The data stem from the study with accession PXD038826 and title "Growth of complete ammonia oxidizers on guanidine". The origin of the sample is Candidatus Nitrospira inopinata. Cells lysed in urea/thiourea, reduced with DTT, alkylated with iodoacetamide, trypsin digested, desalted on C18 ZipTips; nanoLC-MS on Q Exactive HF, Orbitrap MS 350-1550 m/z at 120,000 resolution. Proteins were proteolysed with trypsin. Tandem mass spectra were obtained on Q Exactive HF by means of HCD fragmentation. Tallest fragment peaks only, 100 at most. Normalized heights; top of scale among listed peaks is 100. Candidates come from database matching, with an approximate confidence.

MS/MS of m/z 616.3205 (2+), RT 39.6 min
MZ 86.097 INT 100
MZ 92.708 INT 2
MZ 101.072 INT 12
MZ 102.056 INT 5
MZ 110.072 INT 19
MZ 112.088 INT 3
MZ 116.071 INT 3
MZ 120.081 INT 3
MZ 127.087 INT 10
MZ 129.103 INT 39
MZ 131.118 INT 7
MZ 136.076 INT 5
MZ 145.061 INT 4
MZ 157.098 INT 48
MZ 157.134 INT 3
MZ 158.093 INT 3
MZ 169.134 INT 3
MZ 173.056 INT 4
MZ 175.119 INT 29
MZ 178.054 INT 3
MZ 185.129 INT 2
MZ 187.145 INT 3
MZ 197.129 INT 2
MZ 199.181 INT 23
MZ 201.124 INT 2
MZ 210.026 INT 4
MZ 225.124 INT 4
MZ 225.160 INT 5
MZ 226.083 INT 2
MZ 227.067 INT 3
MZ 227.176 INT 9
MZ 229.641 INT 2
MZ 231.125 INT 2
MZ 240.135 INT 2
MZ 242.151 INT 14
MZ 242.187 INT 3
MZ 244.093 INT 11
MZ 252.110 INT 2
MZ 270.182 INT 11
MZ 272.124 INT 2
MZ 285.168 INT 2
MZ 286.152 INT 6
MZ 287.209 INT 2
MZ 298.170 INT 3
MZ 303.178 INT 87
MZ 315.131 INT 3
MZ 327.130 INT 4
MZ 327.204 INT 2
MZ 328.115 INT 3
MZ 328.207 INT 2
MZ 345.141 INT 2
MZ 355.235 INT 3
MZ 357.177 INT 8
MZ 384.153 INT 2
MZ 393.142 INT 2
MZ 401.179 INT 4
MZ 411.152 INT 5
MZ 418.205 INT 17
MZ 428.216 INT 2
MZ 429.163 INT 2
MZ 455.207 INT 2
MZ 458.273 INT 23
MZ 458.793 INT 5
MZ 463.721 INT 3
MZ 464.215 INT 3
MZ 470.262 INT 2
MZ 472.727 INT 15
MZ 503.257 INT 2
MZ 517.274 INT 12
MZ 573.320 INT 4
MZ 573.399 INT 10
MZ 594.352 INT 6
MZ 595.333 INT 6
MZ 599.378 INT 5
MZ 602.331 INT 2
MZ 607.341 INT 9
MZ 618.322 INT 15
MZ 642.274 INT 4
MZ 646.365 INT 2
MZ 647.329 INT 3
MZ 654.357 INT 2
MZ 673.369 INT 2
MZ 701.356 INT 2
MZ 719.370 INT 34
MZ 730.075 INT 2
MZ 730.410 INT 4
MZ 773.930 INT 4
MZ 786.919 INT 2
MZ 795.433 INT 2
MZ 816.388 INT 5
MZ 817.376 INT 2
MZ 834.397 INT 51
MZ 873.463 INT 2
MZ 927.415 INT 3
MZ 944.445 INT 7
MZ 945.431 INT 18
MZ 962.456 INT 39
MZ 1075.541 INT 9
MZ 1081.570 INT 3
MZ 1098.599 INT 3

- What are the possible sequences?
  [+43.0058]-LIQDTTVDQR
Match probability: 90%

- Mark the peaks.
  {"175.119": "y1+", "303.178": "y2+", "418.205": "y3+", "517.274": "y4+", "618.322": "y5+", "719.370": "y6+", "834.397": "y7+", "962.456": "y8+", "1075.541": "y9+", "157.098": "b1+", "270.182": "b2+", "158.093": "y1-NH3+", "285.168": "y2-H2O+", "286.152": "y2-NH3+", "401.179": "y3-NH3+", "701.356": "y6-H2O+", "816.388": "y7-H2O+", "817.376": "y7-NH3+", "944.445": "y8-H2O+", "945.431": "y8-NH3+", "472.727": "y8-H2O++", "129.103": "a1+", "242.187": "a2+", "201.124": "int TV", "242.151": "int IQ", "244.093": "int QD", "327.130": "int QDT-H2O", "345.141": "int QDT", "357.177": "int IQD", "86.097": "immonium L/I", "101.072": "immonium Q", "112.088": "immonium R-NH3"}

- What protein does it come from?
  Lipoprotein (NITINOP_0744, A0A0S4KMX2), residues 203 to 212.

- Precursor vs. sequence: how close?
  Using the theoretical m/z of 616.3175, one obtains an error of +4.9 ppm.

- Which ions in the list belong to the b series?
  b1 and b2.

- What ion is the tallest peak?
  The peak at m/z 86.097 belongs to immonium L/I, i.e. the immonium ion of leucine or isoleucine.